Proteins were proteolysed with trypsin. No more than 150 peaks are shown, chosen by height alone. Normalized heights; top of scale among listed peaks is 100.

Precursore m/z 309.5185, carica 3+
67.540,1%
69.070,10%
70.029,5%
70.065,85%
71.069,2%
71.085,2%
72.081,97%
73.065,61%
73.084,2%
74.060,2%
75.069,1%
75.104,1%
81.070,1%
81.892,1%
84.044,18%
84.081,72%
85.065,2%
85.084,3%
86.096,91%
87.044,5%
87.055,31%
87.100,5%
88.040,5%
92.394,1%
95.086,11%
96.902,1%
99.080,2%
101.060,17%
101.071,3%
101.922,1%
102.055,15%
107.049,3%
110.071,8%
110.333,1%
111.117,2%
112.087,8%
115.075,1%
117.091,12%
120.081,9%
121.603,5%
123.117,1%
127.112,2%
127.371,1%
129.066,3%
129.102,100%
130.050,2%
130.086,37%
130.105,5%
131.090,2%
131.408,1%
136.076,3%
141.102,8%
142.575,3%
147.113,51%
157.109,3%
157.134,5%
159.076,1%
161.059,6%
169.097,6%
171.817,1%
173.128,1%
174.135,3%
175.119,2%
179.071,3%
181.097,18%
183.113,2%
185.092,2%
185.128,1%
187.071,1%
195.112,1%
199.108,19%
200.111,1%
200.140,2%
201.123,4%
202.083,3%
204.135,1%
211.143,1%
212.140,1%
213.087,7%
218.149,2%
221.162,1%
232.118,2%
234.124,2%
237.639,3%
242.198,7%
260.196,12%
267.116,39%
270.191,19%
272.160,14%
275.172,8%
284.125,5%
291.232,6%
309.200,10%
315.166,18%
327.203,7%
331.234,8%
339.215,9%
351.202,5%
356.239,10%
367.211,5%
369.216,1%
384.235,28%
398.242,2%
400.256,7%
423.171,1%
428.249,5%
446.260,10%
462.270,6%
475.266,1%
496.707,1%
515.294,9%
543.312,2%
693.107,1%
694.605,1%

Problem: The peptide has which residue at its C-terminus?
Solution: That is lysine (K).

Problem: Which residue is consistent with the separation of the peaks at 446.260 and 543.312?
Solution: The distance between the peaks is 97.052, which fits the residue mass of proline (P), 97.053.

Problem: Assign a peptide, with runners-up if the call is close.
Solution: RLNPDALK, 99%

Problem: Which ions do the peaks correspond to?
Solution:
147.11	y1
74.06	y1++
260.20	y2
331.23	y3
446.26	y4
543.31	y5
272.16	y5++
270.19	b2
384.24	b3
129.10	y1-H2O
130.09	y1-NH3
428.25	y4-H2O
367.21	b3-NH3
242.20	a2
356.24	a3
284.13	int(PDA)
70.07	P immonium
84.08	K-NH3 immonium
86.10	L/I immonium
87.06	N immonium
88.04	D immonium
112.09	R-NH3 immonium
71.07	P immonium M+1
85.08	K-NH3 immonium M+1
87.10	L/I immonium M+1
130.11	y1-H2O M+1
131.09	y1-NH3 M+1

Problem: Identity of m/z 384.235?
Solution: m/z 384.235 is due to b3, that is, the first 3 residues (RLN), charge 1+.

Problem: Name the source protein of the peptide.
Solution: Bifunctional dihydropteroate synthase/dihydropteroate reductase (folP, O25830, Helicobacter pylori), residues 5 to 12.

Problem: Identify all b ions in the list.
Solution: b2 and b3.

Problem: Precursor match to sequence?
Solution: The error is -0.9 ppm relative to the theoretical m/z of 309.5188.